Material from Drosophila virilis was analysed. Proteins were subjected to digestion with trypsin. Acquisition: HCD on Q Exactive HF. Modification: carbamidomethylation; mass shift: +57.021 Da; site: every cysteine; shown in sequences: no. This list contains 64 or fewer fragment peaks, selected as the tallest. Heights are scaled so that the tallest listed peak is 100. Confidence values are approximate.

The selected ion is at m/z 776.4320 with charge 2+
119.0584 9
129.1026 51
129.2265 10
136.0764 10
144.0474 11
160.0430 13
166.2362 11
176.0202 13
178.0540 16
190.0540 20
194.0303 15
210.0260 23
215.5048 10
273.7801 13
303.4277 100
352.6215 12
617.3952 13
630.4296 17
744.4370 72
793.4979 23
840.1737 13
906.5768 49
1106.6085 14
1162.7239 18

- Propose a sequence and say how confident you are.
  1) (ac)-M(ox)EAQKLYIKITR | 99%

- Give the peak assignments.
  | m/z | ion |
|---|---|
| 136.0764 | imm Y |
| 190.0540 | b1 |
| 617.3952 | y10^2 |
| 630.4296 | y5 |
| 744.4370 | p-CH4SO^2 |
| 793.4979 | y6 |
| 906.5768 | y7 |
| 1162.7239 | y9 |

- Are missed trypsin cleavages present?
  2, after K5 and K9.

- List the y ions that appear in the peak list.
  y5, y6, y7, y9 and y10.